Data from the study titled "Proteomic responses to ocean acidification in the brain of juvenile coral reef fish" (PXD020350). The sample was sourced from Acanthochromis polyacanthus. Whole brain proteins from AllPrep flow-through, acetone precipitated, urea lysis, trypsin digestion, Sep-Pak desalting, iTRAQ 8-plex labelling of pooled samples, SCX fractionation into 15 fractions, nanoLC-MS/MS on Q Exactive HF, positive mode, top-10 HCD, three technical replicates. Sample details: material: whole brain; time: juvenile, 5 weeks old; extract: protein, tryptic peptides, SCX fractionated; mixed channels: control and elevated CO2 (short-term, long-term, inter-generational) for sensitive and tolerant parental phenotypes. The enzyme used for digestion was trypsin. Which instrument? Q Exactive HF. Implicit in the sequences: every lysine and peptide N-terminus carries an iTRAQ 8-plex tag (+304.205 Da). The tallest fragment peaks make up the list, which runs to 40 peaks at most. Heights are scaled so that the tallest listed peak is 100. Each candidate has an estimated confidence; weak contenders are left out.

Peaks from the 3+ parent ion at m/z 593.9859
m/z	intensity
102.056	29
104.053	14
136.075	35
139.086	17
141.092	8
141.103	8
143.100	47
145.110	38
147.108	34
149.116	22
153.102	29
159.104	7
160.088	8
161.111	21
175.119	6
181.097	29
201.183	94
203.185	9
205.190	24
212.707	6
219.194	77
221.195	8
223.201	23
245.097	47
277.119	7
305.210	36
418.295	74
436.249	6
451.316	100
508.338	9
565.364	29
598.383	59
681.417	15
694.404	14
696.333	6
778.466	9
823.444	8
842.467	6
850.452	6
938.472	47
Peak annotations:
451.316: y1
598.383: y2
842.467: y4
418.295: b1
565.364: b2
694.404: b3
823.444: b4
938.472: b5
681.417: y3-CH4SO
102.056: imm. E
104.053: imm. M
305.210: whole tag
Likeliest peptide: LFEEDPM[Oxidation]FK, probability 99%
Modified residues: oxidation on M7
Formula: C68[13C]14H126N16[15N]2O23S
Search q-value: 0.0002
Precursor neutral mass: 1778.936 Da